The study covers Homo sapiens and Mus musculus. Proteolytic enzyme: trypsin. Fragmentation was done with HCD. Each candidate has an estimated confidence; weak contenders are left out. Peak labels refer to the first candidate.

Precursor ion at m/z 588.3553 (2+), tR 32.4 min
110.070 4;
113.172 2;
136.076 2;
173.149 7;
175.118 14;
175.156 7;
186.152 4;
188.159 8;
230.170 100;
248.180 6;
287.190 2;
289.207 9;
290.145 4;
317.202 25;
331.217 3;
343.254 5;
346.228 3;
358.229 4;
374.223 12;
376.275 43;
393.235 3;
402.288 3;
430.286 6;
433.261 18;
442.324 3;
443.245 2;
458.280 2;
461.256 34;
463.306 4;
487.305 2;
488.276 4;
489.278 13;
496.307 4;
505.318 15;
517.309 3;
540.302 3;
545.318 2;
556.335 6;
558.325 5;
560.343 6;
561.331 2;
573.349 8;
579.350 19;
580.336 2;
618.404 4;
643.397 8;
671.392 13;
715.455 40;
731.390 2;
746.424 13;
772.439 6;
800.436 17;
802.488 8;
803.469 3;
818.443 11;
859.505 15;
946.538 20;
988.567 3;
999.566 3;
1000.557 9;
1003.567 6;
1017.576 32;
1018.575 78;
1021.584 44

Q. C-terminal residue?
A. Lysine (K).

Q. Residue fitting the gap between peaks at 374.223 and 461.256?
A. Measured gap 87.033 versus residue mass 87.032: a match to serine (S).

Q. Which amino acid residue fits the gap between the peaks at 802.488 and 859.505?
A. The gap is 57.017, which matches glycine (G), residue mass 57.021.

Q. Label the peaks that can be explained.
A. cleaved tag (230.17) | a1 (289.21) | b1 (317.20) | a2 (346.23) | y4^2 (358.23) | b2 (374.22) | y1 (376.28) | y5-NH3^2 (393.24) | a3 (433.26) | b3-H2O (443.25) | b3 (461.26) | y2-H2O (487.31) | y2 (505.32) | b4-H2O (540.30) | precursor-H2O^2 (579.35) | y3 (618.40) | a5 (643.40) | b5 (671.39) | y4 (715.46) | a6 (772.44) | b6 (800.44) | y5 (802.49) | y6 (859.51)

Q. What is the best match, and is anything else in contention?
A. (+229.16)-SGSPLEK(+229.16) - high, 99%

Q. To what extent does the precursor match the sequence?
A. The deviation from the calculated m/z of 588.3554 is -0.2 ppm.